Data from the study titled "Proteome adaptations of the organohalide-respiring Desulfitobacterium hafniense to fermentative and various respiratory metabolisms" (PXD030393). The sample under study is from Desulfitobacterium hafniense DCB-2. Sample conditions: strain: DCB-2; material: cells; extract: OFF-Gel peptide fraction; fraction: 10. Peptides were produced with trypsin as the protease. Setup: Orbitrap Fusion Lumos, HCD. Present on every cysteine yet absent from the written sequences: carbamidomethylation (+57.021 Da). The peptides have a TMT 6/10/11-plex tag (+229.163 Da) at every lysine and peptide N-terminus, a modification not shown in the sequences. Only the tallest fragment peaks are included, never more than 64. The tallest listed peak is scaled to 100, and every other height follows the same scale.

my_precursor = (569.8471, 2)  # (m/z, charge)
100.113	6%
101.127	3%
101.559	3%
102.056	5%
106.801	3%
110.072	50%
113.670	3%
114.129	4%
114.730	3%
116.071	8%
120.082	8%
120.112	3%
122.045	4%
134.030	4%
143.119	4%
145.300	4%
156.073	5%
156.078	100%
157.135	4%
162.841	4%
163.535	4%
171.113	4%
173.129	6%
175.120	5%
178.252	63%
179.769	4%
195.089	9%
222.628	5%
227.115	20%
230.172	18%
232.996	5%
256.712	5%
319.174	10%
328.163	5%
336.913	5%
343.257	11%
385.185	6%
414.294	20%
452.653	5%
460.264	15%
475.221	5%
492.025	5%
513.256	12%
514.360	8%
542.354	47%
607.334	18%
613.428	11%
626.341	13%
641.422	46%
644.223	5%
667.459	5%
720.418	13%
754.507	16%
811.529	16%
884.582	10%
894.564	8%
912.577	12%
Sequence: LAQVLGTAH
Posterior probability: 99%
Modifications: only the fixed ones
Monoisotopic mass: 1137.6709 Da
Mass error: +7.7 ppm
Intensity explained: 59%
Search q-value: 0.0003
Precursor neutral mass: 1137.680 Da
Termini: one end was not made by the enzyme
Stretches of unproven order: none
Peak identities: 110.072 -> Imm-H; 143.119 -> LG-CO internal; 156.078 -> y1; 171.113 -> LG internal; 227.115 -> y2; 230.172 -> whole tag; 328.163 -> y3; 343.257 -> b1; 385.185 -> y4; 414.294 -> b2; 514.360 -> a3; 542.354 -> b3; 613.428 -> a4; 641.422 -> b4; 754.507 -> b5; 811.529 -> b6; 884.582 -> a7; 894.564 -> b7-H2O; 912.577 -> b7